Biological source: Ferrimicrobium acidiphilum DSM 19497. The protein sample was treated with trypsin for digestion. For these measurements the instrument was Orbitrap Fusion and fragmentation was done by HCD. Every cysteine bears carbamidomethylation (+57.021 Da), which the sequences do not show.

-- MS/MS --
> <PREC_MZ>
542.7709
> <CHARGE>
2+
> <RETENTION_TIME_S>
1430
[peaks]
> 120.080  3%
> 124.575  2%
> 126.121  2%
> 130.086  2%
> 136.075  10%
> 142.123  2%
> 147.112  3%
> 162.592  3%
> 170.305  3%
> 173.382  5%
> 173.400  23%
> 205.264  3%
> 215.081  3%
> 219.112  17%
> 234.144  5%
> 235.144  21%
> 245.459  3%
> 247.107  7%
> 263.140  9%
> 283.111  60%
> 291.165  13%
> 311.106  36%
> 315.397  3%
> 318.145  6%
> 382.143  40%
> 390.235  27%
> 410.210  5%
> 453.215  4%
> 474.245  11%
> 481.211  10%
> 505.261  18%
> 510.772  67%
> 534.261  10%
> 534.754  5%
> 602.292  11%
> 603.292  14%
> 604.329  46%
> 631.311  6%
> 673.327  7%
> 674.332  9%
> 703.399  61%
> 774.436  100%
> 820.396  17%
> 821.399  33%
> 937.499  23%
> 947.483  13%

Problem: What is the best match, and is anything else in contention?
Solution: M[+15.9949]YAVVDVGSK (0.99)

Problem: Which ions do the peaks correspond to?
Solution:
* 130.086 = y1-NH3
* 136.075 = imm. Y
* 147.112 = y1
* 234.144 = y2
* 247.107 = b2-CH4SO
* 283.111 = a2
* 291.165 = y3
* 311.106 = b2
* 318.145 = b3-CH4SO
* 382.143 = b3
* 390.235 = y4
* 453.215 = a4
* 481.211 = b4
* 505.261 = y5
* 510.772 = precursor-CH4SO^2
* 534.261 = precursor-NH3^2
* 604.329 = y6
* 631.311 = b6-CH4SO
* 703.399 = y7
* 774.436 = y8
* 937.499 = y9

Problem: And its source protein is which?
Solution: Large ribosomal subunit protein bL21 (rplU, A0A0D8FXW6), residues 1 to 10.